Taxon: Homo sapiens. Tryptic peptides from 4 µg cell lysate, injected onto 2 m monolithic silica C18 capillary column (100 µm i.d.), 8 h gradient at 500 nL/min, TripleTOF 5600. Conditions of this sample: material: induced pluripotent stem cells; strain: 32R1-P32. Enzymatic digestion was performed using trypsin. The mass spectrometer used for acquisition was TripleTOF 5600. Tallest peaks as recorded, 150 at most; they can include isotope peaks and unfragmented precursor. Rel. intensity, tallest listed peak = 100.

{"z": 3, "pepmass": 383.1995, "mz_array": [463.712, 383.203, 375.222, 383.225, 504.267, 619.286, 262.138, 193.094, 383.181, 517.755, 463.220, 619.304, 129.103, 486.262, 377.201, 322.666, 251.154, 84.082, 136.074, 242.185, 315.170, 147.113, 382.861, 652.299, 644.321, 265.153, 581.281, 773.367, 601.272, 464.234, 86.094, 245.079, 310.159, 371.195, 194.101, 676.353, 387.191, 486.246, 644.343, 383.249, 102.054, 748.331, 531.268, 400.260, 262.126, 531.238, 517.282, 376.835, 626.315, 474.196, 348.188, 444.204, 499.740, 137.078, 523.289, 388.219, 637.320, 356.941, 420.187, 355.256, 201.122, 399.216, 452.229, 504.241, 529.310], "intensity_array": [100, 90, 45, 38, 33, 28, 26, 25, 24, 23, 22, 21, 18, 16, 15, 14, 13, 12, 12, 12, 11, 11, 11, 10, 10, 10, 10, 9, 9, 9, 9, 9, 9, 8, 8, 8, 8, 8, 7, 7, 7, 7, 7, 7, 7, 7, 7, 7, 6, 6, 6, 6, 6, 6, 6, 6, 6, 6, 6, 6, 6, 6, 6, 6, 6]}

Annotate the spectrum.
y(1) +K = 147.113, y(2) +D = 262.138, y(3) +L = 375.222, y(4) +E = 504.267, y(5) +D = 619.286, y(6) +E = 748.331, y(9)(2+) +KGT = 517.755, b(2) +LK = 242.185, b(4) +GT = 400.260, b(5)(2+) +E = 265.153, b(6) +D = 644.321, b(6)(2+) = 322.666, b(7) +E = 773.367, b(7)(2+) = 387.191, y(1)-18 = 129.103, y(4)-18 = 486.262, y(5)-18 = 601.272, b(6)-18 = 626.315, precursor-18(3+) = 377.201, imm K-17 = 84.082, imm L/I = 86.094, imm E = 102.054

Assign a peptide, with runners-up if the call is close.
LKGTEDELDK (highly likely, 95%)